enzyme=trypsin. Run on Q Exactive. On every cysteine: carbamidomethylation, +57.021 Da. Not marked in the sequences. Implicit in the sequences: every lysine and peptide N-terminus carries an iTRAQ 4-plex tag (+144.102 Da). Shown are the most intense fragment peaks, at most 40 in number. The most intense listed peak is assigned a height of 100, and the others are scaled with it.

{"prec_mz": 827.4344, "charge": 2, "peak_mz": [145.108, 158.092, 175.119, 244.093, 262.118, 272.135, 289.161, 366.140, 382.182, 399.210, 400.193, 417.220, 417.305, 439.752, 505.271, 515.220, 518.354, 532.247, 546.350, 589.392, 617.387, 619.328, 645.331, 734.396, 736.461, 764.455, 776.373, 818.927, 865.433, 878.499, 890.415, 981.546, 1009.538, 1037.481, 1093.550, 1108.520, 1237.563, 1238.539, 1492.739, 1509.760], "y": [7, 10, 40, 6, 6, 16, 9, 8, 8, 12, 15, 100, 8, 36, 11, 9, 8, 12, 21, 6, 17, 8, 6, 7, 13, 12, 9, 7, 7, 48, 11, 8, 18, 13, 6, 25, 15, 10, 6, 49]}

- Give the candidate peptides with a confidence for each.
  KEAFNMIDQNR
Posterior probability: 0.99

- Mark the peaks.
  175.119 [y1], 289.161 [y2], 417.220 [y3], 532.247 [y4], 645.331 [y5], 776.373 [y6], 890.415 [y7], 1037.481 [y8], 1108.520 [y9], 1237.563 [y10], 417.305 [b1], 546.350 [b2], 617.387 [b3], 764.455 [b4], 878.499 [b5], 439.752 [b5++], 1009.538 [b6], 505.271 [b6++], 619.328 [b8++], 158.092 [y1-NH3], 272.135 [y2-NH3], 399.210 [y3-H2O], 400.193 [y3-NH3], 515.220 [y4-NH3], 518.354 [a2], 589.392 [a3], 736.461 [a4], 981.546 [a6], 818.927 [precursor-NH3++], 244.093 [internal DQ], 262.118 [internal FN], 145.108 [cleaved tag]

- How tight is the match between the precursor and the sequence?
  The mass error is -0.3 ppm, as the calculated m/z is 827.4347.

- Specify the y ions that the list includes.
  y1, y2, y3, y4, y5, y6, y7, y8, y9 and y10.

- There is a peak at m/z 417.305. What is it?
  Identity of m/z 417.305: b1 - the first residue (K), charge 1+.